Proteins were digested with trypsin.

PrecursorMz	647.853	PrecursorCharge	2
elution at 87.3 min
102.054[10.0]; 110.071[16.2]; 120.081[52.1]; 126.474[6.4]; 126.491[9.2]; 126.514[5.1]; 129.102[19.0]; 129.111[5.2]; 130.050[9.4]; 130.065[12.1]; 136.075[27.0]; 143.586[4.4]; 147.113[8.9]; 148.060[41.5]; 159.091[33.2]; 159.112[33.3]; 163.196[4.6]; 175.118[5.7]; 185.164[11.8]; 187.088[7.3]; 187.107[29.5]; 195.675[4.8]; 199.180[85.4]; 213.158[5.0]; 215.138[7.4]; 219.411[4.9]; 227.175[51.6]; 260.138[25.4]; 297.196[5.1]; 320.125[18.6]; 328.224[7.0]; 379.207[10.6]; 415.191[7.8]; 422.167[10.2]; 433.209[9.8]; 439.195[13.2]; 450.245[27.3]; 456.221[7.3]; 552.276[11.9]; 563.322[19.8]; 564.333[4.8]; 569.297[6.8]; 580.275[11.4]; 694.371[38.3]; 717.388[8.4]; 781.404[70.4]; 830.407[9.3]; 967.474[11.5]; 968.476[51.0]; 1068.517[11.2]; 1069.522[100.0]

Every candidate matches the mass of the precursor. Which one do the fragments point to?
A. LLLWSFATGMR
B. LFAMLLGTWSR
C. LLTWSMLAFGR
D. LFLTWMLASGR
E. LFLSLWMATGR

C, that is, LLTWSMLAFGR. Counting the matched b and y ions gives 3 for A, 1 for B, 10 for C, 1 for D and 1 for E.

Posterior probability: 99%
Assignments:
a2: 199.18
y7: 781.40
imm F: 120.08
b2: 227.18
y6: 694.37
imm W: 159.09
y4: 450.25
y5: 563.32
y8: 967.47
y9: 1068.52
y3: 379.21
internal-LT: 215.14
b3: 328.22
y1: 175.12